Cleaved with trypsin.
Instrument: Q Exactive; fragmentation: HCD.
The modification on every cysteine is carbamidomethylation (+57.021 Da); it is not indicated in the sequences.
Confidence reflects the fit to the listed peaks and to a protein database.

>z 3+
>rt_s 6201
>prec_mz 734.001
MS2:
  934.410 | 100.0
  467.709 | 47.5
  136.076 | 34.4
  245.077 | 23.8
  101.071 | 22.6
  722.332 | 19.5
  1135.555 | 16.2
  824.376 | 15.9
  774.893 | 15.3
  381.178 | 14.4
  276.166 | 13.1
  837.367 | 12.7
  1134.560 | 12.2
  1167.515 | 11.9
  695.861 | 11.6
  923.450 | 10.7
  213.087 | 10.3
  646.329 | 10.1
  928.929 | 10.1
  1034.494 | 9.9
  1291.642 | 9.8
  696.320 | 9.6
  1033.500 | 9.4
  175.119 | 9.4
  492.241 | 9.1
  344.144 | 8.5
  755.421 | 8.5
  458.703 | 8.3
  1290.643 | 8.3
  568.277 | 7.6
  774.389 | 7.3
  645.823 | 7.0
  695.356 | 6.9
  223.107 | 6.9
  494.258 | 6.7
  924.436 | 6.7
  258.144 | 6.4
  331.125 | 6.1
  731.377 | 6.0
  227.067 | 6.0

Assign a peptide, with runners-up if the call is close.
EDVPPADLSDQVPDTESETR
Match probability: 99%

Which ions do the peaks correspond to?
101.071 (imm Q); 175.119 (y1); 213.087 (internal-PD); 227.067 (b2-H2O); 245.077 (b2); 276.166 (y2); 331.125 (internal-SDQ); 344.144 (b3); 381.178 (internal-PPAD); 458.703 (y8-H2O^2+); 467.709 (y8^2+); 492.241 (y4); 494.258 (internal-PPADL); 722.332 (y6); 837.367 (y7); 924.436 (b9); 928.929 (y17^2+); 934.410 (y8); 1167.515 (b11)

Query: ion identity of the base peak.
mz=934.410; ion=y8; description=the last 8 residues (PDTESETR), charge 1+

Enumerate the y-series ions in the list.
y1, y2, y4, y6, y7, y8 and y17.